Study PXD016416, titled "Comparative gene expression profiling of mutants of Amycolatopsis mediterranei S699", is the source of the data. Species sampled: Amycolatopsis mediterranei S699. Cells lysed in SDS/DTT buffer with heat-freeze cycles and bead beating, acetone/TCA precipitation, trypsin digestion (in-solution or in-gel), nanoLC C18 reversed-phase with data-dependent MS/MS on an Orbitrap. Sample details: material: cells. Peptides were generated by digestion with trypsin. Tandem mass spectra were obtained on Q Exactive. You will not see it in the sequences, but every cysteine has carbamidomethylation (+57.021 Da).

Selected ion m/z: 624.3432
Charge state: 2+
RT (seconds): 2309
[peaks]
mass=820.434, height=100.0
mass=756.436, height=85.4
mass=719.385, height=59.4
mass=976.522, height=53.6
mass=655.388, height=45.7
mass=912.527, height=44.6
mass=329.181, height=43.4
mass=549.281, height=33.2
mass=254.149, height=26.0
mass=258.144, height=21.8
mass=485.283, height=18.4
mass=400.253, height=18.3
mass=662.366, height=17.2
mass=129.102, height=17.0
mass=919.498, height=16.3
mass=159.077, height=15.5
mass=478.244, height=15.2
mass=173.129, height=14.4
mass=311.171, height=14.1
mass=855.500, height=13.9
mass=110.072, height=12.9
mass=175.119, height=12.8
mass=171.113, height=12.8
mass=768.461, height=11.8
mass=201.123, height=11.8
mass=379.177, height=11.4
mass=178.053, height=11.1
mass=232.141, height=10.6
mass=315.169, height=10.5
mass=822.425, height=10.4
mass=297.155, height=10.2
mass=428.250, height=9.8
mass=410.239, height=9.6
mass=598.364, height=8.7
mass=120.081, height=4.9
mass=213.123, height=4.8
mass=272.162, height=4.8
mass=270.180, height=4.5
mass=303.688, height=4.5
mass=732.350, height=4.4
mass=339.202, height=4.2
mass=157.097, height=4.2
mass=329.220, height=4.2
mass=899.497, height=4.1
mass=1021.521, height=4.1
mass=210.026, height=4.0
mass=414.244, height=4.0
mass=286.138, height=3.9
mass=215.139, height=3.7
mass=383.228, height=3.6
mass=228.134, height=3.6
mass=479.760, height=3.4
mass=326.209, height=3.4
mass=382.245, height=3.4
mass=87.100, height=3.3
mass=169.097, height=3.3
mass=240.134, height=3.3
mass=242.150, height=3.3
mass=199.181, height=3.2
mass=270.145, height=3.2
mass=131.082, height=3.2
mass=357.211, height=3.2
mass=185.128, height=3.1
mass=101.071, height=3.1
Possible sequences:
* ASIGVTGLAVM[+15.9949]GR [99%]
Modified residues: oxidation on M11; Elemental formula: C52H94N16O17S; Monoisotopic mass: 1246.6704 Da; Precursor error: +1.2 ppm; Intensity explained: 86%; Organism: Amycolatopsis mediterranei; Order taken from the database: A1-S2
Fragment assignments: y1 175.119, y2 232.141, y3 379.177, y4 478.244, y5 549.281, y6 662.366, y7 719.385, y8 820.434, y9 919.498, y10 976.522, b2 159.077, b3 272.162, b4 329.181, b5 428.250, y4-CH4SO 414.244, y5-CH4SO 485.283, y6-CH4SO 598.364, y7-CH4SO 655.388, y8-CH4SO 756.436, y9-CH4SO 855.500, y10-CH4SO 912.527, y10-H2O²⁺ 479.760, b3-H2O 254.149, b4-H2O 311.171, b5-H2O 410.239, a2 131.082, a5 400.253, GV-CO internal 129.102, GV internal 157.097, IG internal 171.113, SI-CO internal 173.129, LA internal 185.128, SI internal 201.123, SIG-H2O internal 240.134, GLA internal 242.150, SIG internal 258.144, IGV internal 270.180, GVTG internal 315.169, SIGV internal 357.211